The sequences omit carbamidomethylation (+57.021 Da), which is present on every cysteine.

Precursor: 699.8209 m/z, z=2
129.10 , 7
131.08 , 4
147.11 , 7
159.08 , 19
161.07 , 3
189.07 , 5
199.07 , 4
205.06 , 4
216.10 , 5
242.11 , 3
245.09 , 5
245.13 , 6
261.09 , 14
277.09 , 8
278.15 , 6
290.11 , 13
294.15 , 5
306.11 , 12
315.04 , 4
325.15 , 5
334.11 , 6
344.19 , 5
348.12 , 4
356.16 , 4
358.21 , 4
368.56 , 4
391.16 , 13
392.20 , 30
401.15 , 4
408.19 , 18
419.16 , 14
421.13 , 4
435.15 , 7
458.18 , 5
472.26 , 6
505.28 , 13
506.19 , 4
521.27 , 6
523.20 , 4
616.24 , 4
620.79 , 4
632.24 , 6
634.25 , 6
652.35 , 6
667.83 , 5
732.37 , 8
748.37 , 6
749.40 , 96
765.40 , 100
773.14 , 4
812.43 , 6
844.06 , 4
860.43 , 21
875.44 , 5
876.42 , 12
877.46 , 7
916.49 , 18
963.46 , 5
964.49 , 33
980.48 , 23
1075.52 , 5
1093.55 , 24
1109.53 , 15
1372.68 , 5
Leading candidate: TGMESQPFLNM[Oxidation]K (confidence 50%); alternatively TGM[Oxidation]ESQPFLNMK (confidence 50%)
Neutral mass: 1397.627 Da
Peak labels for the leading candidate:
- 129.10: y1-H2O
- 131.08: a2
- 147.11: y1
- 159.08: b2
- 290.11: b3
- 294.15: y2
- 344.19: y3-CH4SO
- 348.12: int. MES
- 358.21: int. PFL
- 391.16: y3-NH3
- 401.15: b4-H2O
- 408.19: y3
- 419.16: b4
- 506.19: b5
- 521.27: y4
- 616.24: b6-H2O
- 620.79: y10++
- 634.25: b6
- 667.83: parent-CH4SO++
- 748.37: y6-NH3
- 765.40: y6
- 876.42: y7-NH3
- 916.49: y8-CH4SO
- 963.46: y8-NH3
- 980.48: y8
- 1109.53: y9

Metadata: Species: Homo sapiens. The peptides come from proteins digested with trypsin. Fragmentation type: HCD.